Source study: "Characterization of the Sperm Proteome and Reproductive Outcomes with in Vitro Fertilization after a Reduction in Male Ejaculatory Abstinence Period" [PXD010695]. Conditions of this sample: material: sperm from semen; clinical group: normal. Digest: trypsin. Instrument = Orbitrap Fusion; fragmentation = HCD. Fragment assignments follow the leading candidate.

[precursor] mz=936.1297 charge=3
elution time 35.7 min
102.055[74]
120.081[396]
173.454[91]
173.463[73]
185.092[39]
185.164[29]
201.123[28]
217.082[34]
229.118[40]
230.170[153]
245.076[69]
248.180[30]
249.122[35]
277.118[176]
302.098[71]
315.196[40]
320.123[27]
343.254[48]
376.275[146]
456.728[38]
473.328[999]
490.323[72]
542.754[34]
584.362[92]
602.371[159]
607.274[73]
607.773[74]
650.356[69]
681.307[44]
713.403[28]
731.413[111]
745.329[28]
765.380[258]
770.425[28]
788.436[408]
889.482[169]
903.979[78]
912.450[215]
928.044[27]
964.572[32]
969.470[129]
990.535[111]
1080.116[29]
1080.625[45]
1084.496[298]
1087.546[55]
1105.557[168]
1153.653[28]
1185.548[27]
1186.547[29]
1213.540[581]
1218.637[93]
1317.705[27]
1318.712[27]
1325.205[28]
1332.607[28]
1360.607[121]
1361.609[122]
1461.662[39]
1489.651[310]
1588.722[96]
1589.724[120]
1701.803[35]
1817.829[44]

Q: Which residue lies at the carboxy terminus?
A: That is lysine (K).

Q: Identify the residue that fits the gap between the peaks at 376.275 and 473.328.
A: The residue matching the gap of 97.053 is proline (P), residue mass 97.053.

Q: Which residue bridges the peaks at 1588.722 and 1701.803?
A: It works out to 113.081, which fits leucine or isoleucine (L/I) (residue mass 113.084).

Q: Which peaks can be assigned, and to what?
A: y2 = 473.328, b8 = 1213.540, y5 = 788.436, imm(F) = 120.081, b10 = 1489.651, b7 = 1084.496, b4 = 765.380, b5 = 912.450, internal EF = 277.118, y6 = 889.482, y8 = 1105.557, y3 = 602.371, whole tag = 230.170, y1 = 376.275, b6 = 969.470, b9+i = 1361.609, b9 = 1360.607, b11+i = 1589.724, y4 = 731.413, y7 = 990.535, b11 = 1588.722, y9 = 1218.637, y3-18 = 584.362, imm(E) = 102.055, b2 = 490.323, internal GDE = 302.098, internal DE = 245.076, b3 = 650.356, y8-18 = 1087.546, b1 = 343.254, internal EV = 229.118, a10 = 1461.662, b12 = 1701.803, internal EF-28 = 249.122, internal DT = 217.082, a8+i = 1186.547, internal EV-28 = 201.123, y5-18 = 770.425, a9 = 1332.607, y4-18 = 713.403, a8 = 1185.548, y10+i = 1318.712, internal DFG = 320.123, y10 = 1317.705

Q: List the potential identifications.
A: (+229.16)-LFC(+57.02)DFGDEFEVLDTTGEEPK(+229.16)
Probability: 0.90

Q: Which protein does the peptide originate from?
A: Ubiquitin-like modifier-activating enzyme 6 (UBA6, A0AVT1), residues 195 to 214.